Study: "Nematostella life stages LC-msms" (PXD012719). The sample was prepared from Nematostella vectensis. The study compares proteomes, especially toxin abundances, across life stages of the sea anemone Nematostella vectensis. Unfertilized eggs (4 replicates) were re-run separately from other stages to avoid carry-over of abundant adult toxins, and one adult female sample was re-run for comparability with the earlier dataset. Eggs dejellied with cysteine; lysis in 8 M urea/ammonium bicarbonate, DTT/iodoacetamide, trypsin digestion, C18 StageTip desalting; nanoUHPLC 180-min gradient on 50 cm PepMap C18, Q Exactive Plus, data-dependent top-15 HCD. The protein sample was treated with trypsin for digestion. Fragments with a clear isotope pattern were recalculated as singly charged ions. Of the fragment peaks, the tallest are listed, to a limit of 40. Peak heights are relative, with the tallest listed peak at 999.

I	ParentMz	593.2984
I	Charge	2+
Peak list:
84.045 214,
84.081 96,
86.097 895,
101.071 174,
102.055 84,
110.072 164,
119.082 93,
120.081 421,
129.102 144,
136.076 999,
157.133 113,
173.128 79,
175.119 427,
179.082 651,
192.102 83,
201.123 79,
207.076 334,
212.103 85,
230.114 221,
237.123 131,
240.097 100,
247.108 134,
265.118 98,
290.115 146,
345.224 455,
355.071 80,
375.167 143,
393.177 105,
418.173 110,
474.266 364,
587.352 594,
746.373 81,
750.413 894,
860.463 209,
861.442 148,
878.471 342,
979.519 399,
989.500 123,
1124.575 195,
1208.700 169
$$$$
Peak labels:
y1: 175.119
y3: 345.224
y4: 474.266
y5: 587.352
y6: 750.413
y7: 878.471
y8: 979.519
b1: 207.076
y7-18: 860.463
y7-17: 861.442
b2-18: 290.115
b3-18: 418.173
a1: 179.082
internal-TQ-18: 212.103
internal-TQ: 230.114
internal-TQY-18: 375.167
internal-TQY: 393.177
E-18 immonium: 84.045
L/I immonium: 86.097
Q immonium: 101.071
E immonium: 102.055
Y immonium: 136.076
Possible peptides:
1) [+43.0058]-YTQYLEGIR (90%)
PTMs: carbamylation on the N-terminus; Monoisotopic mass: 1184.5826 Da; Bond coverage: 7 of 8; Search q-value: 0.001; Source protein: Adenosylhomocysteinase (NEMVEDRAFT_v1g234207, A7RME1); Protein positions: 146-154; Species: Nematostella vectensis; Precursor neutral mass: 1184.582 Da